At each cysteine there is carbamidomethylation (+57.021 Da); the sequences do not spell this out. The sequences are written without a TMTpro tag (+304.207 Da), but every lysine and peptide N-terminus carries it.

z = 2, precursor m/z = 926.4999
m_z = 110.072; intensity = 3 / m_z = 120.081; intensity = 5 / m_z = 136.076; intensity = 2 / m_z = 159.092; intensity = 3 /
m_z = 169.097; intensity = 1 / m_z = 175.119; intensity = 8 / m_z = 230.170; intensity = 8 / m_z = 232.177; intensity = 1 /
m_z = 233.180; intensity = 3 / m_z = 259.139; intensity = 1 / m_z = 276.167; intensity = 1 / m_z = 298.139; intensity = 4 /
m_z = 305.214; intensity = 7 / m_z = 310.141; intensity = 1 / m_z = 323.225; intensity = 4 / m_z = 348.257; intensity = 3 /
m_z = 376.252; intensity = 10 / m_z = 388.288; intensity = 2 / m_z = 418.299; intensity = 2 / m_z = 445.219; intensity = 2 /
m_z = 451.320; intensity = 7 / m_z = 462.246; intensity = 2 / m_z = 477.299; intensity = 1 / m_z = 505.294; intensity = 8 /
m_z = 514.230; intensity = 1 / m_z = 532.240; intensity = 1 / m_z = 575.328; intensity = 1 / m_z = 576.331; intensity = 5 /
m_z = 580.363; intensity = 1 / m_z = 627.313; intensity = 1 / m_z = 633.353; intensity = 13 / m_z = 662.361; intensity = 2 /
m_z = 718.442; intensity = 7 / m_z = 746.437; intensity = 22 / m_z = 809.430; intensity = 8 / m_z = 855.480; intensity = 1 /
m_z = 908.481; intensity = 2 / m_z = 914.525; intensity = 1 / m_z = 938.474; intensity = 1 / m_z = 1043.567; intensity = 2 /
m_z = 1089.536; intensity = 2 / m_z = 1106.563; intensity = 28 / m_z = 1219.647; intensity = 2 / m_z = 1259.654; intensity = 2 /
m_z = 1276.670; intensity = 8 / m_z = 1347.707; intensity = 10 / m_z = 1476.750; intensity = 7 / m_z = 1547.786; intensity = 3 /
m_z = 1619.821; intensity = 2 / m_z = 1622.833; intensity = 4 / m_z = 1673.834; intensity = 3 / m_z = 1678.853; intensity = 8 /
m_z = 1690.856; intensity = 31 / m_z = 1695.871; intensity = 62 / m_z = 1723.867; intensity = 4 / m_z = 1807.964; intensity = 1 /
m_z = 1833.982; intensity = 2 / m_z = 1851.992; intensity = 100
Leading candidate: AEAGIPAEFSIWTR (0.99)
Formula: C79[13C]7H131N19[15N]2O24 | Precursor mass error: +0.1 ppm | Bonds covered: 12 of 13 | Organism: Python bivittatus | Neutral mass: 1850.985 Da | Stretches of unproven order: P6-A7
Peak annotations: immonium F (120.081), immonium W (159.092), y1 (175.119), y2-NH3 (259.139), y2 (276.167), internal-PAE (298.139), whole tag (305.214), a1 (348.257), b1 (376.252), y3-NH3 (445.219), y3 (462.246), a2 (477.299), b2 (505.294), internal-PAEFS (532.240), y4 (575.328), b3 (576.331), b4 (633.353), y5 (662.361), a5 (718.442), b5 (746.437), y6 (809.430), b7 (914.525), y7 (938.474), b8 (1043.567), y9-NH3 (1089.536), y9 (1106.563), y10 (1219.647), b10-H2O (1259.654), y11 (1276.670), y12 (1347.707), y13 (1476.750), precursor (1851.992)

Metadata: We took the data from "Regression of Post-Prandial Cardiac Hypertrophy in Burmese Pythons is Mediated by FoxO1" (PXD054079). Taxonomy: Python bivittatus. Sample details: material: heart ventricle tissue; mixed: pooled feeding timepoints (TMT multiplex). Cleaved with trypsin. Instrument | Q Exactive HF-X. Peaks come from MaxQuant's processed lists, in which most multiply charged fragments are given as 1+.